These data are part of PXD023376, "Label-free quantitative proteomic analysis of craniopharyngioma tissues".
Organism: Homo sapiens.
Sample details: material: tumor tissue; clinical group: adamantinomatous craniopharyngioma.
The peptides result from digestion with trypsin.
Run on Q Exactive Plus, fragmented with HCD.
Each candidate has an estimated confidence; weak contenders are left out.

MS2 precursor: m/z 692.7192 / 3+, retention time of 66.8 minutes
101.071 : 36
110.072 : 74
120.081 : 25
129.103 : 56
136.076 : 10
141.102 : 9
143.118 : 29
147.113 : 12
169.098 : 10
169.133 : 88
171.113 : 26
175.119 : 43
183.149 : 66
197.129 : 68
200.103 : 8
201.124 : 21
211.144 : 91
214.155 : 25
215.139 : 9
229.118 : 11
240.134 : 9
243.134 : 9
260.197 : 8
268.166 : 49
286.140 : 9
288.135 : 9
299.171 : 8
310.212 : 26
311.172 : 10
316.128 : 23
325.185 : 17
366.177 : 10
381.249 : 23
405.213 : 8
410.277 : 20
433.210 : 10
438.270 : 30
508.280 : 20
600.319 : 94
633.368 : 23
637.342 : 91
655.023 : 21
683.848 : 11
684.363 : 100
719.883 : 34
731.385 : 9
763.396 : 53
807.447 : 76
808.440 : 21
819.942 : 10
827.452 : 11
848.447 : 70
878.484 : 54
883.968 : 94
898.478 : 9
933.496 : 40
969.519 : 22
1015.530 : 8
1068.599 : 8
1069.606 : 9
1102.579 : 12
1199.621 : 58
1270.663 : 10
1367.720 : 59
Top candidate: LPVAGLSAPAPSHAGLPVHER [0.99]
Molecular formula: C93H150N28O26
Precursor error: +3.9 ppm
Matched intensity: 80%
Precursor neutral mass: 2075.136 Da
Marked peaks:
mz,ion
110.072,Imm-H
141.102,internal AP-28
143.118,internal VA-28
169.098,internal AP
169.133,internal PV-28
171.113,internal VA
175.119,y1
183.149,a2
197.129,internal PV
201.124,internal LS
211.144,b2
240.134,internal APA
268.166,internal PVA
310.212,b3
325.185,internal PVAG
366.177,internal VHE
381.249,b4
410.277,a5
438.270,b5
508.280,y9^2
600.319,y11^2
637.342,y5
655.023,y20^3
684.363,y13^2
719.883,y14^2
763.396,y15^2
807.447,y7
819.942,y16^2
848.447,y17^2
878.484,y8
883.968,y18^2
933.496,y19^2
1015.530,y9
1102.579,y10
1199.621,y11
1270.663,y12
1367.720,y13